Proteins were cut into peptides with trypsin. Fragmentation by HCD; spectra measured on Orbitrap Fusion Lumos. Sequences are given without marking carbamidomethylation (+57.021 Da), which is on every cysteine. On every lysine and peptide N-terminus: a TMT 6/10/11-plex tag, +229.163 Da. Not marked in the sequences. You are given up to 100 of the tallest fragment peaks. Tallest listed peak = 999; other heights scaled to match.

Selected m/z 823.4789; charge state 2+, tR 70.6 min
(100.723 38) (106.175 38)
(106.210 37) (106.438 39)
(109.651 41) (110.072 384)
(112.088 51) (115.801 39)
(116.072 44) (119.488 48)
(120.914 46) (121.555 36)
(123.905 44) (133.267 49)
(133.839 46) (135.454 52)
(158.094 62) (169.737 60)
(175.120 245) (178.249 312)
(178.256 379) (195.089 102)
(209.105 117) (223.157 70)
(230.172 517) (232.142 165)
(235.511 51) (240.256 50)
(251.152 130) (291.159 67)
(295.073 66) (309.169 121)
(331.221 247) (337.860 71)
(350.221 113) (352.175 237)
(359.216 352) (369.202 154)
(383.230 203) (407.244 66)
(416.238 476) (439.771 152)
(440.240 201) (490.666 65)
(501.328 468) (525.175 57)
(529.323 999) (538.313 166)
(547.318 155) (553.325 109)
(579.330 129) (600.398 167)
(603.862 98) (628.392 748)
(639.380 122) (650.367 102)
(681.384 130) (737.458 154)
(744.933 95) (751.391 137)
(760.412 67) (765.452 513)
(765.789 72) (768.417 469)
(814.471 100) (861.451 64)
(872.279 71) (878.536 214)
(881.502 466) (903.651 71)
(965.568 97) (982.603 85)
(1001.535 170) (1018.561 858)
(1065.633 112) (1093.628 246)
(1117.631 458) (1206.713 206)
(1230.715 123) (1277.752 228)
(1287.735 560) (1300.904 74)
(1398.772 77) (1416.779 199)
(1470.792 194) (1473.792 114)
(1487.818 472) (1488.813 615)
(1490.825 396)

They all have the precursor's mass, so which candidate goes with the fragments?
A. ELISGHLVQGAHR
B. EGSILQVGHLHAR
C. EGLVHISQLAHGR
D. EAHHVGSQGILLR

EGLVHISQLAHGR, labeled C. Counting the matched b and y ions gives 6 for A, 5 for B, 26 for C and 3 for D.

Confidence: 99%
Annotated peaks:
110.072	imm H
112.088	imm R-NH3
158.094	y(1)-NH3
175.120	y(1)
195.089	int HG
209.105	int AH
223.157	int HI-CO
230.172	intact tag
232.142	y(2)
251.152	int HI
331.221	a(1)
350.221	int LVH
352.175	y(3)-NH3
359.216	b(1)
369.202	y(3)
407.244	int GLVH
416.238	b(2)
439.771	b(6)++
440.240	y(4)
501.328	a(3)
529.323	b(3)
538.313	b(8)-H2O++
547.318	b(8)++
553.325	y(5)
600.398	a(4)
603.862	b(9)++
628.392	b(4)
639.380	b(10)++
681.384	y(6)
737.458	a(5)
751.391	y(7)-NH3
765.452	b(5)
768.417	y(7)
814.471	parent-H2O++
878.536	b(6)
881.502	y(8)
965.568	b(7)
1001.535	y(9)-NH3
1018.561	y(9)
1065.633	a(8)
1093.628	b(8)
1117.631	y(10)
1206.713	b(9)
1230.715	y(11)
1277.752	b(10)
1287.735	y(12)